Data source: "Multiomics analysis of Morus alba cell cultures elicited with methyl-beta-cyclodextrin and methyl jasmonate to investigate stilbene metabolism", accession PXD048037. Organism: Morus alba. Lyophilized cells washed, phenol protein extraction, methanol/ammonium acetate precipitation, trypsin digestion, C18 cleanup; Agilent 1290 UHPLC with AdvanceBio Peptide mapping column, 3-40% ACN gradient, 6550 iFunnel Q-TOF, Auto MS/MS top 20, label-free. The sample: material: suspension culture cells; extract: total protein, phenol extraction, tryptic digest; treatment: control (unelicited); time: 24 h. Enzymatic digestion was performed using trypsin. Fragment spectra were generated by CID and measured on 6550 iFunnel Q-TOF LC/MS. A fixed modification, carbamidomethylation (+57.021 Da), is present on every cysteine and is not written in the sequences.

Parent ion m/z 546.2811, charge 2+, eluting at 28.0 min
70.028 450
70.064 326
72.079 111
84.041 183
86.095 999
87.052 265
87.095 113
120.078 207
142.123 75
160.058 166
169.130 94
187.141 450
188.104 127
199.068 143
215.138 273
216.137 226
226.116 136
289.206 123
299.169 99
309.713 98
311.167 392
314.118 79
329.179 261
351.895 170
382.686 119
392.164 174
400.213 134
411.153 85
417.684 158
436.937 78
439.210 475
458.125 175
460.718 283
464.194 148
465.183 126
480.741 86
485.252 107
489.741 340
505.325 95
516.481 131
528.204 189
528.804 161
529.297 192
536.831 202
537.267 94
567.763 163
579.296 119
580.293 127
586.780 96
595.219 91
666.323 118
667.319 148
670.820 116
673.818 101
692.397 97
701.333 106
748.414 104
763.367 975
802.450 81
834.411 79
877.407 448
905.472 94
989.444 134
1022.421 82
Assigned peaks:
mz,ion
70.064,P immonium
86.095,L/I immonium
187.141,a2+
215.138,b2+
311.167,b3-H2O+
329.179,b3+
439.210,y7++
489.741,y8++
537.267,p-H2O++
579.296,y4+
666.323,y5+
763.367,y6+
877.407,y7+
Peptide candidates:
1. LTNPSFQER 0.95
Elemental formula: C47H74N14O16
Calculated mass: 1090.5407 Da
Error: +6.3 ppm
Backbone bonds with an ion: 5 of 8
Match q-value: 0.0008
Protein: UBX domain-containing protein 1 (L484_022030, W9RP67)
Observed mass: 1090.548 Da
Order not shown by the fragments: F6-R9